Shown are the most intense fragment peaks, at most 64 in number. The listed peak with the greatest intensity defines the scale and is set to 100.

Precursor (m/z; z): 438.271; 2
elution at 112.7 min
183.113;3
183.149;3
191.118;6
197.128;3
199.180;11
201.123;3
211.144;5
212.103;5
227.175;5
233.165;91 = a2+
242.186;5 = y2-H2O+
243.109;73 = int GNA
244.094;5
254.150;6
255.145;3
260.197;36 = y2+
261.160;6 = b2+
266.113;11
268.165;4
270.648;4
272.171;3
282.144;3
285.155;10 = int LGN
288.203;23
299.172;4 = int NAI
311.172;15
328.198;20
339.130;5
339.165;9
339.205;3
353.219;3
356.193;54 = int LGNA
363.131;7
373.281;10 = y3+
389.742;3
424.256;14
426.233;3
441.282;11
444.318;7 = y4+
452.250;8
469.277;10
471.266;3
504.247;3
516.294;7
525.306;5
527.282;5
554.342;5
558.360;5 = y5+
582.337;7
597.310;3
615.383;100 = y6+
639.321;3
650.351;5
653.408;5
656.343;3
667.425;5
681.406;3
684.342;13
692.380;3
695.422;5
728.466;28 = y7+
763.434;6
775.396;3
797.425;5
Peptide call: FLGNAILK
Conf.: 99%
PTMs: none
Theoretical neutral mass: 874.5276 Da
Protein: Pentapeptide repeat family protein (CT2067, Q8KAT8)
Protein positions: 180-187
Taxon: Chlorobaculum tepidum

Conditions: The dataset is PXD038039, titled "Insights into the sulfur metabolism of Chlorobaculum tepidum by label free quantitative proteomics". The sample comes from Chlorobaculum tepidum TLS. Recorded for this sample: material: whole cell lysate; time: 40 hours post incubation. The enzyme used for digestion was trypsin. Fragmentation: HCD.